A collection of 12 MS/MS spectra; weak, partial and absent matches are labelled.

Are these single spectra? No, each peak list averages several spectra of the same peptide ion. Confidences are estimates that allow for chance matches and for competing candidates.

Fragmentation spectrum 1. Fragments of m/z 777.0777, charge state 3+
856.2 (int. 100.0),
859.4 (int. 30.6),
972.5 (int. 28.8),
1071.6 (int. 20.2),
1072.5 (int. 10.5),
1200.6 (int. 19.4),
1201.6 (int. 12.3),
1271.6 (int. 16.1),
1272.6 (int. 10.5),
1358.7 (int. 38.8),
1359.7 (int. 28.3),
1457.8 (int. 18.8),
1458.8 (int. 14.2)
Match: ELFASAPGVVSAEVIFHTTTPR (prob. 0.90)
Share of listed intensity explained: 100%
Peaks accounted for: 856.2 = y16++ | 859.4 = y7 | 972.5 = y8 | 1071.6 = y9 | 1072.5 = y9 isotope | 1200.6 = y10 | 1201.6 = y10 isotope | 1271.6 = y11 | 1272.6 = y11 isotope | 1358.7 = y12 | 1359.7 = y12 isotope | 1457.8 = y13 | 1458.8 = y13 isotope

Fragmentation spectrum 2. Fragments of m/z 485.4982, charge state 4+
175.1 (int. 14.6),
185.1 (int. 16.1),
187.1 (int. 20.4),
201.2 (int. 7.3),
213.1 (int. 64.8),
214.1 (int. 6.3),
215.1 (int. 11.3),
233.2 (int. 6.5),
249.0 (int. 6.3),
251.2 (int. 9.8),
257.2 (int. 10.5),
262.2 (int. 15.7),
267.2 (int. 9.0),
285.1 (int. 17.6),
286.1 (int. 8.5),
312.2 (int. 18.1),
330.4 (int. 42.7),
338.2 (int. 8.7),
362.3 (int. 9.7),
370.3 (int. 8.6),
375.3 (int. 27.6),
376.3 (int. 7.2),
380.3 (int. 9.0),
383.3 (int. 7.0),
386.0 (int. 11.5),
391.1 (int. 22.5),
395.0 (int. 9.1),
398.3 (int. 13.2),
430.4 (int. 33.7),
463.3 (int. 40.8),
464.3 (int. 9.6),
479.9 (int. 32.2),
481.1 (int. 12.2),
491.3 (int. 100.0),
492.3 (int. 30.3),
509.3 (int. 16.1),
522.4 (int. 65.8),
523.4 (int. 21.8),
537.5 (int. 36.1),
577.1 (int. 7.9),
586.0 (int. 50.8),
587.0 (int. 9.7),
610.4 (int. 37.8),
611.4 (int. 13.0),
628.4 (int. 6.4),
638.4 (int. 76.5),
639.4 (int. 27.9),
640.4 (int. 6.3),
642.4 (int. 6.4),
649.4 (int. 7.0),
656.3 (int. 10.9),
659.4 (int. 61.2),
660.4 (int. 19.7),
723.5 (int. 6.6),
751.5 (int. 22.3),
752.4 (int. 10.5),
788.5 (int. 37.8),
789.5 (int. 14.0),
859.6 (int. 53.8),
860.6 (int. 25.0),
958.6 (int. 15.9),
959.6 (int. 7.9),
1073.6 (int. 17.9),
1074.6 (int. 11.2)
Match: EELHFLPDVAEHFLSR (prob. 0.99)
Share of listed intensity explained: 59%
Peaks accounted for: 175.1 = y1 | 262.2 = y2 | 330.4 = y5++ | 375.3 = y3 | 376.3 = y3 isotope | 391.1 = y10+++ | 395.0 = y6++ | 430.4 = y7++ | 479.9 = y8++ | 491.3 = b8++ or b4-H2O | 509.3 = b4 | 522.4 = y4 | 523.4 = y4 isotope | 537.5 = y9++ | 586.0 = y10++ | 628.4 = a5 | 656.3 = b5 | 659.4 = y5 | 660.4 = y5 isotope | 751.5 = b6-H2O | 752.4 = b6-H2O isotope | 788.5 = y6 | 789.5 = y6 isotope | 859.6 = y7 | 860.6 = y7 isotope | 958.6 = y8 | 959.6 = y8 isotope | 1073.6 = y9 | 1074.6 = y9 isotope

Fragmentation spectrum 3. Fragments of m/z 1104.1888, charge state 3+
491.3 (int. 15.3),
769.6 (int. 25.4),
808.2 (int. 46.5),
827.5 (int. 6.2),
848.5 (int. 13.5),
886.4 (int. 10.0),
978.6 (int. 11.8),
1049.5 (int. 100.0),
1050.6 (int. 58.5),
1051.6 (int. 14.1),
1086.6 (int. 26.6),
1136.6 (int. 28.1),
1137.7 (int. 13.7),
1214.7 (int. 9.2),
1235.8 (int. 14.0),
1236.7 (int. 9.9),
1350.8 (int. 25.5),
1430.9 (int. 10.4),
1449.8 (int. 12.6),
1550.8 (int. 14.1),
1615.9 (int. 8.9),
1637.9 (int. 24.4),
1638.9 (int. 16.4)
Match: AGLLREEVTEDSENASSSTTALGGSNQDLSSGK (prob. 0.60)
Peaks accounted for: 491.3 = y5 | 769.6 = b7 | 808.2 = b15++ | 848.5 = y8 | 886.4 = b17-H2O++ or b17-NH3++ | 1049.5 = y11 | 1050.6 = y11 isotope

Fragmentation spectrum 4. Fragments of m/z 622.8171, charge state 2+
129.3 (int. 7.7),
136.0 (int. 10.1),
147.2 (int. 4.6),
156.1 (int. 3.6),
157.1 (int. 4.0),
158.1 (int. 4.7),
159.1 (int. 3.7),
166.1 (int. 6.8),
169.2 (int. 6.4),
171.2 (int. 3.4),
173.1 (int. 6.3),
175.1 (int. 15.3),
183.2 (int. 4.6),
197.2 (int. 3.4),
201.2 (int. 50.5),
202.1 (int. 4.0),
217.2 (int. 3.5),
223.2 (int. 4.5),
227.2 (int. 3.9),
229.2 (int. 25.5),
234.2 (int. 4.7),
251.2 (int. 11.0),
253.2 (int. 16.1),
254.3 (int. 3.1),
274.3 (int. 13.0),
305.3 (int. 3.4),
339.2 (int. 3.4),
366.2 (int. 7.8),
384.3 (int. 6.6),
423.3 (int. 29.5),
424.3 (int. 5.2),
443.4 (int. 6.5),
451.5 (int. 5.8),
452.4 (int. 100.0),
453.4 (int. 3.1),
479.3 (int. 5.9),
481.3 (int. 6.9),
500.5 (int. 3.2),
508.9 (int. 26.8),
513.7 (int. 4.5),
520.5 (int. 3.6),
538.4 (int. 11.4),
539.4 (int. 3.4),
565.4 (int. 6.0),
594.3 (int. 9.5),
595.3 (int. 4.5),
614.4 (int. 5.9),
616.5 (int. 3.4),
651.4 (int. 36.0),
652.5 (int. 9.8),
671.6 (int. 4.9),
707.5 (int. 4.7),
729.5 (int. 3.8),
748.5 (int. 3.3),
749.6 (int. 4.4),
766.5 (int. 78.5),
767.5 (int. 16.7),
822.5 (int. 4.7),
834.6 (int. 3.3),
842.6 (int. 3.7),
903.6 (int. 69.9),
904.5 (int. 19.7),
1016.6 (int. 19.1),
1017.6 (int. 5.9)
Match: DIIHDLDTFR (prob. 0.99)
Share of listed intensity explained: 73%
Peaks accounted for: 157.1 = y1-H2O | 158.1 = y1-NH3 | 175.1 = y1 | 201.2 = a2 | 229.2 = b2 | 305.3 = y2-NH3 | 423.3 = y3 | 424.3 = y3 isotope | 452.4 = y7++ | 479.3 = b4 | 508.9 = y8++ | 538.4 = y4 | 539.4 = y4 isotope | 565.4 = y9++ | 594.3 = b5 | 595.3 = b5 isotope | 651.4 = y5 | 652.5 = y5 isotope | 707.5 = b6 | 766.5 = y6 | 767.5 = y6 isotope | 822.5 = b7 | 903.6 = y7 | 904.5 = y7 isotope | 1016.6 = y8 | 1017.6 = y8 isotope

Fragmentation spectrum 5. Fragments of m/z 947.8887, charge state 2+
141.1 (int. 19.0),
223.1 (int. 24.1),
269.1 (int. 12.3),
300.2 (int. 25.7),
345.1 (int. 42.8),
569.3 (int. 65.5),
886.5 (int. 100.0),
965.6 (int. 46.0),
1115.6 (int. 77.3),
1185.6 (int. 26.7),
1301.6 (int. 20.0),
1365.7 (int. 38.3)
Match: ASVSSYSNDSTEVES(+79.97)PR (prob. 0.85)
Share of listed intensity explained: 69%
Peaks accounted for: 141.1 = b2-H2O | 345.1 = b4 | 569.3 = y5-H3PO4 | 886.5 = y8-H3PO4 | 1115.6 = y10-H3PO4 | 1365.7 = y12-H3PO4

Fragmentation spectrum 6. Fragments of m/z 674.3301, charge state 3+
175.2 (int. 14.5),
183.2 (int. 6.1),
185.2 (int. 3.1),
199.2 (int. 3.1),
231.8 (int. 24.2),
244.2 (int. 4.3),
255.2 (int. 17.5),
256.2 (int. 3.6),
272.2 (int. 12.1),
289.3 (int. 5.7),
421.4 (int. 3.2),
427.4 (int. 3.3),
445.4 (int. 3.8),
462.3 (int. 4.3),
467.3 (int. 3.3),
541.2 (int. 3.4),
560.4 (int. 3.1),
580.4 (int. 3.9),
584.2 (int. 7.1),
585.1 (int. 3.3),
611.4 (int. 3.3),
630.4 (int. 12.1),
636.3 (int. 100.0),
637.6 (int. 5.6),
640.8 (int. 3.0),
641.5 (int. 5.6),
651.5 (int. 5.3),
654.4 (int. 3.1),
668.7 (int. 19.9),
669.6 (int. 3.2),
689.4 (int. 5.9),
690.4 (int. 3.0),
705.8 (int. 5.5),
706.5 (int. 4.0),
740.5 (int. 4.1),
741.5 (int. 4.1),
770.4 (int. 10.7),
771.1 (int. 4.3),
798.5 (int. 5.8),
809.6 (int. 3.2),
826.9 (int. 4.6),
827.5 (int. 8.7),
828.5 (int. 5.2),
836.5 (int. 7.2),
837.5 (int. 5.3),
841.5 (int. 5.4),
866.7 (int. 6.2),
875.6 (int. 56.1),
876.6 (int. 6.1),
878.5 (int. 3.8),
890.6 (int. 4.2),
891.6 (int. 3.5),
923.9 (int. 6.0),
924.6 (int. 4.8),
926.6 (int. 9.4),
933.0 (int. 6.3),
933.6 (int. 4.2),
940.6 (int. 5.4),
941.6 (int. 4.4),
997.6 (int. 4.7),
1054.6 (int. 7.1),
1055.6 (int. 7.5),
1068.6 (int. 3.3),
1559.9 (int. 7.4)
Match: DRPIEESLN(+0.98)LFEDMRR (prob. 0.99)
Share of listed intensity explained: 67%
Peaks accounted for: 175.2 = y1 | 185.2 = b3++ | 231.8 = y3++ | 244.2 = a2 | 255.2 = b2-NH3 | 272.2 = b2 | 289.3 = y4++ | 427.4 = y6++ | 462.3 = y3 | 541.2 = y8++ | 560.4 = y4-NH3 | 611.4 = b5 | 630.4 = y15-H2O+++ or y15-NH3+++ | 636.3 = y15+++ | 641.5 = y10++ | 668.7 = precursor-H2O+++ | 689.4 = y5-NH3 | 690.4 = y5-NH3 isotope | 740.5 = b6 | 770.4 = y12++ | 827.5 = b7 | 828.5 = b7 isotope | 836.5 = y6-NH3 | 875.6 = y14++ | 940.6 = b8 | 1055.6 = b9 | 1559.9 = b13

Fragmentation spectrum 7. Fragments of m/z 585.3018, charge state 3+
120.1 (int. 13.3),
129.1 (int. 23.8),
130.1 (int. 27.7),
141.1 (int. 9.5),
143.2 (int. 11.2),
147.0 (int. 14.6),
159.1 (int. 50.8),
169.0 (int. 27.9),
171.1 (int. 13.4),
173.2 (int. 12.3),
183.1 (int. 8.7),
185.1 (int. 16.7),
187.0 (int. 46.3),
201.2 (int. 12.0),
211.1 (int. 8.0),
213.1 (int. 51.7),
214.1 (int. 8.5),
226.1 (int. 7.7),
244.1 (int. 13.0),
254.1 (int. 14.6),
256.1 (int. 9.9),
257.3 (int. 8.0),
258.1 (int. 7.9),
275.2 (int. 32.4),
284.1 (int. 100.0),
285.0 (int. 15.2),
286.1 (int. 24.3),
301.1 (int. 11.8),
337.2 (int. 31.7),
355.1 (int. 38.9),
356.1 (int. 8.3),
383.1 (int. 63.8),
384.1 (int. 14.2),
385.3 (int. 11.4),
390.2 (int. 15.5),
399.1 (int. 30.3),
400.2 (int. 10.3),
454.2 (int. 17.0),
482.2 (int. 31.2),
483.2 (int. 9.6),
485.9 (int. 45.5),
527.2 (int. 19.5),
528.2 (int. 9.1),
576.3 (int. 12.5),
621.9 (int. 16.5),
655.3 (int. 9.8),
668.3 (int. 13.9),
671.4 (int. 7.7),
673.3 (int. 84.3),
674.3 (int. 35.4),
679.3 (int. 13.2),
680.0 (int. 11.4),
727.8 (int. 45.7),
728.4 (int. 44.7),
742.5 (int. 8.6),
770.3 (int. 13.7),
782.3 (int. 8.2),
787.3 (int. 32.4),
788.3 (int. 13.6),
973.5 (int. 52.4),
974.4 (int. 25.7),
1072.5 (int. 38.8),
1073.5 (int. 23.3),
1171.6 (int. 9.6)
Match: EGLPDAVVWNPWDKK (prob. 0.99)
Share of listed intensity explained: 49%
Peaks accounted for: 130.1 = y1-NH3 | 147.0 = y1 | 159.1 = Imm-W | 169.0 = b2-H2O | 187.0 = b2 | 275.2 = y2 | 337.2 = y5++ | 390.2 = y3 | 485.9 = y12+++ | 576.3 = y4 | 621.9 = y10++ | 655.3 = y5-H2O | 673.3 = y5 | 674.3 = y5 isotope | 679.3 = y11++ | 727.8 = y12++ | 770.3 = y6-NH3 | 787.3 = y6 | 788.3 = y6 isotope | 973.5 = y7 | 974.4 = y7 isotope | 1072.5 = y8 | 1073.5 = y8 isotope | 1171.6 = y9

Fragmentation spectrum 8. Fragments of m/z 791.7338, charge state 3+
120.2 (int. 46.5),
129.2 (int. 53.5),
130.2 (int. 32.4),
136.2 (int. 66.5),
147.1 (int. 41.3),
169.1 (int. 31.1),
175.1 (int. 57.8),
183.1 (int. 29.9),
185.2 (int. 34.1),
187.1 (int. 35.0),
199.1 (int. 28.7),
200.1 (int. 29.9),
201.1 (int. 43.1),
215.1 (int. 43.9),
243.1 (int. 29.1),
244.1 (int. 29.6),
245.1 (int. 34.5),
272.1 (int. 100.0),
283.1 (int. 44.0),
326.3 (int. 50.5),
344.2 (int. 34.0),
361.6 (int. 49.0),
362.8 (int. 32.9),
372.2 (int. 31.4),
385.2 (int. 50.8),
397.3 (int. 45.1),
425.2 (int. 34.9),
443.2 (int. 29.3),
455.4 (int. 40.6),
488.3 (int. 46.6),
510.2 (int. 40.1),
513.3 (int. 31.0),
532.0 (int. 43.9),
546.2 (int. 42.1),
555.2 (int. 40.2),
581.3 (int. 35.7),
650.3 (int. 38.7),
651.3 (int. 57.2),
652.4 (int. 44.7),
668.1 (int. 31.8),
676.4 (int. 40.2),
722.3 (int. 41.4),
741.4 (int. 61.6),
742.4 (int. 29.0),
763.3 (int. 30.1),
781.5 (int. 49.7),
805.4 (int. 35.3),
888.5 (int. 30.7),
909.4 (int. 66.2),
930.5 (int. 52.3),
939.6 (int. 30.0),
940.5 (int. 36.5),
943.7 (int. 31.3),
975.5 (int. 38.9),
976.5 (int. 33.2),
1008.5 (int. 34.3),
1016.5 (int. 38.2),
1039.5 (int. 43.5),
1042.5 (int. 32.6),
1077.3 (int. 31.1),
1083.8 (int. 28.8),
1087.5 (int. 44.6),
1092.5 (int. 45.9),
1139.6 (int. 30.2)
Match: AATHEASLQVTLAQM(+15.99)EYQLPR (prob. 0.99)
Share of listed intensity explained: 27%
Peaks accounted for: 136.2 = Imm-Y | 175.1 = y1 | 244.1 = b3 | 272.1 = y2 | 385.2 = y3 | 455.4 = b9++ | 510.2 = b5 | 513.3 = y4 | 555.2 = b11++ | 581.3 = b6 | 650.3 = b7-H2O | 676.4 = y5 | 805.4 = y6 | 909.4 = b9 | 1008.5 = b10

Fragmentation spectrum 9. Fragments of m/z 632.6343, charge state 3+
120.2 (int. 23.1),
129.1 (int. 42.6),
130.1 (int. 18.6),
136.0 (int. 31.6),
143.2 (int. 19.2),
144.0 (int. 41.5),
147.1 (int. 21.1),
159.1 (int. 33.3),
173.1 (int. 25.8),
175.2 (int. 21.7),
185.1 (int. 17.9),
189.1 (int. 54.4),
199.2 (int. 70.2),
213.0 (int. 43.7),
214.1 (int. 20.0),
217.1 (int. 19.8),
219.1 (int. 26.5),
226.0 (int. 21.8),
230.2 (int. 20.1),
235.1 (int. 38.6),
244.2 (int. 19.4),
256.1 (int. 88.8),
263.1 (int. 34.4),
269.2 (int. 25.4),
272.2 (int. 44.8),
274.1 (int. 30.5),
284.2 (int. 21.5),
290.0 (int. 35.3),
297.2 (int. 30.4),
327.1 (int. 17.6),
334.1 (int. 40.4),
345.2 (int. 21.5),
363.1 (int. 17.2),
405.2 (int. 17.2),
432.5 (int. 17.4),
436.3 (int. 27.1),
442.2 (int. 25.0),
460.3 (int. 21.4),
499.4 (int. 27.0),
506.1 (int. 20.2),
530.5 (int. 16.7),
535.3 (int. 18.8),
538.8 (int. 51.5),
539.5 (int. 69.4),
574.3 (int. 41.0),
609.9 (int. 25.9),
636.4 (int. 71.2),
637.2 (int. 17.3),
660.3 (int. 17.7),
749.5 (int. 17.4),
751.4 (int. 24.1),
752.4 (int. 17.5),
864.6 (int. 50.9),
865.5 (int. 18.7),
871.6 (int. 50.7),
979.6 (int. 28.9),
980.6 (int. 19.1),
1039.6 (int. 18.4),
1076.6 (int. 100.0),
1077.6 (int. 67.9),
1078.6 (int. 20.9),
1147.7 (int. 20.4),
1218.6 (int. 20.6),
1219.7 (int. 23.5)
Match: DTGADFAAAPDIDHLNPR (prob. 0.99)
Share of listed intensity explained: 52%
Peaks accounted for: 120.2 = Imm-F | 175.2 = y1 | 189.1 = a2 | 199.2 = b2-H2O | 217.1 = b2 | 256.1 = b3-H2O | 272.2 = y2 | 274.1 = b3 | 327.1 = b4-H2O | 345.2 = b4 | 442.2 = b5-H2O | 460.3 = b5 | 499.4 = y4 | 538.8 = y9++ | 574.3 = y10++ | 609.9 = y11++ | 636.4 = y5 | 637.2 = y5 isotope | 660.3 = b7-H2O | 749.5 = b8 | 751.4 = y6 | 864.6 = y7 | 865.5 = y7 isotope | 979.6 = y8 | 980.6 = y8 isotope | 1076.6 = y9 | 1077.6 = y9 isotope | 1147.7 = y10 | 1218.6 = y11

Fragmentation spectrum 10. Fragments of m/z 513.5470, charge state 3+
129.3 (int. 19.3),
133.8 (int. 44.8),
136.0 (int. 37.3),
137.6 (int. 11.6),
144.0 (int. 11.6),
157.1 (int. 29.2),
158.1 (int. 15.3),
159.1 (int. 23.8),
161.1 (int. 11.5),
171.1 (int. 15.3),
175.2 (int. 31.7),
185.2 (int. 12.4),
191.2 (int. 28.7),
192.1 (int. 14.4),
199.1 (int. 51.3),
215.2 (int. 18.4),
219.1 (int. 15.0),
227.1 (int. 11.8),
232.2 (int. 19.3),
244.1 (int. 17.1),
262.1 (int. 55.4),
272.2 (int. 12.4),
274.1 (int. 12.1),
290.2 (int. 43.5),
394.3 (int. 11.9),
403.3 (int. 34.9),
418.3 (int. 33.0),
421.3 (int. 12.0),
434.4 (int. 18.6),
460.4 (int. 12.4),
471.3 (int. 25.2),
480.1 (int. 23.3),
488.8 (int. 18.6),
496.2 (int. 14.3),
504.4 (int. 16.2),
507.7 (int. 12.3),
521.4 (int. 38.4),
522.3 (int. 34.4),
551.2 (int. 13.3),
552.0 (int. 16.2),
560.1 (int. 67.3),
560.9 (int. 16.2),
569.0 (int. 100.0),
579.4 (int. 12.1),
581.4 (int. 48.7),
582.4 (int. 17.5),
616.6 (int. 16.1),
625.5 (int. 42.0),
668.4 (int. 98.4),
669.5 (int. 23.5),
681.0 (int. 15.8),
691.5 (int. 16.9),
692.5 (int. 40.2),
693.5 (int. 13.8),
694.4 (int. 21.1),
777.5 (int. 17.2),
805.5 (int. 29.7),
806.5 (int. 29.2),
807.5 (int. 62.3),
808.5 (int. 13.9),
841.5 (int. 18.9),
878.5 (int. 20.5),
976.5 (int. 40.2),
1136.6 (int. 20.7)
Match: C(+57.02)EIC(+57.02)GNHSYWGR (prob. 0.99)
Share of listed intensity explained: 47%
Peaks accounted for: 136.0 = Imm-Y | 159.1 = Imm-W | 175.2 = y1 | 215.2 = y2-NH3 | 232.2 = y2 | 262.1 = a2 | 272.2 = b2-H2O | 290.2 = b2 | 394.3 = y6-H2O++ | 403.3 = b3 or y6++ | 418.3 = y3 | 460.4 = y7++ or y11+++ | 488.8 = y8++ | 507.7 = precursor-H2O+++ | 569.0 = y9++ | 581.4 = y4 | 582.4 = y4 isotope | 625.5 = y10++ | 668.4 = y5 | 669.5 = y5 isotope | 681.0 = y11-H2O++ | 805.5 = y6 | 976.5 = y8 | 1136.6 = y9

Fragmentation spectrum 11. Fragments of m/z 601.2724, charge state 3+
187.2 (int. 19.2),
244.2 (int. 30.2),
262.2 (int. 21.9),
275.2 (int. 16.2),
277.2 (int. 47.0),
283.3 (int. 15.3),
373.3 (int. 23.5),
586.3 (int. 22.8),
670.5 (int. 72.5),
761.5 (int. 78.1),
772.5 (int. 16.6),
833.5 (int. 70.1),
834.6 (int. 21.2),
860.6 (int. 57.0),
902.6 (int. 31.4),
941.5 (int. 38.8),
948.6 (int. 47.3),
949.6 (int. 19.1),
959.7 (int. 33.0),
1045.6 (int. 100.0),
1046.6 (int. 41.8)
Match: EYFETSPDYAHLSSR (prob. 0.90)
Share of listed intensity explained: 53%
Peaks accounted for: 244.2 = y2-H2O | 262.2 = y2 | 275.2 = b2-H2O | 670.5 = y6 | 833.5 = y7 | 834.6 = y7 isotope | 948.6 = y8 | 949.6 = y8 isotope | 1045.6 = y9 | 1046.6 = y9 isotope

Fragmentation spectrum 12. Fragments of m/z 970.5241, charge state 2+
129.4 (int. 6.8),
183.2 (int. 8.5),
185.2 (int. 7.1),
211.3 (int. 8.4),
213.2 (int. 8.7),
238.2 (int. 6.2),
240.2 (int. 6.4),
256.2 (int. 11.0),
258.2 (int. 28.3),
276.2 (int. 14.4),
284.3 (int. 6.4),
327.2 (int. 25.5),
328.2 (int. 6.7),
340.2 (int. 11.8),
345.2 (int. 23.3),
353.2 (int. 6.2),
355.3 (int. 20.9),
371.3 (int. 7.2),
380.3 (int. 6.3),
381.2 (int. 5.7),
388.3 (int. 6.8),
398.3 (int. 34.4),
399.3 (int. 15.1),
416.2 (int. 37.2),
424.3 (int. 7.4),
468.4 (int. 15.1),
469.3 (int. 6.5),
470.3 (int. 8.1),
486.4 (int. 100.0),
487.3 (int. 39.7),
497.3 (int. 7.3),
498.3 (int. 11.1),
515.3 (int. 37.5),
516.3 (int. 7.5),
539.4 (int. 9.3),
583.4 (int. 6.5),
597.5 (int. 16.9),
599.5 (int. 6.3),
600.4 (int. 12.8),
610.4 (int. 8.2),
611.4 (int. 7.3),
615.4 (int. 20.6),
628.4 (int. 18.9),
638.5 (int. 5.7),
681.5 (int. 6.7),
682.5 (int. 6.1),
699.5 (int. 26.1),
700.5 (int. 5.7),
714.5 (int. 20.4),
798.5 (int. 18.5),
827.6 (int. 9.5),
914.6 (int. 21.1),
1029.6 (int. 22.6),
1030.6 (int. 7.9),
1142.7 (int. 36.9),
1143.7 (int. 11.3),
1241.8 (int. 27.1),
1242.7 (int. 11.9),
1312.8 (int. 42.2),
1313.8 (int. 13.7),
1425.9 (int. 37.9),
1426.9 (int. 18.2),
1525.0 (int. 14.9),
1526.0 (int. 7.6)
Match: C(+57.02)PSAVLAVLDSIVEPIEK (prob. 0.99)
Share of listed intensity explained: 81%
Peaks accounted for: 240.2 = b2-H2O | 258.2 = b2 | 276.2 = y2 | 327.2 = b3-H2O | 345.2 = b3 | 371.3 = y3-H2O | 388.3 = a4 | 398.3 = b4-H2O | 416.2 = b4 | 468.4 = y4-H2O | 486.4 = y4 | 487.3 = y4 isotope | 497.3 = b5-H2O | 498.3 = b5-NH3 | 515.3 = b5 | 516.3 = b5 isotope | 597.5 = y5-H2O | 600.4 = a6 | 610.4 = b6-H2O | 615.4 = y5 | 628.4 = b6 | 681.5 = b7-H2O | 699.5 = b7 | 700.5 = b7 isotope | 714.5 = y6 | 798.5 = b8 | 827.6 = y7 | 914.6 = y8 | 1029.6 = y9 | 1030.6 = y9 isotope | 1142.7 = y10 | 1143.7 = y10 isotope | 1241.8 = y11 | 1242.7 = y11 isotope | 1312.8 = y12 | 1313.8 = y12 isotope | 1425.9 = y13 | 1426.9 = y13 isotope | 1525.0 = y14 | 1526.0 = y14 isotope

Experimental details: In terms of species, the sample is from Zea mays. Fragmentation method: HCD. Expect fragment mass errors of up to 0.5 m/z.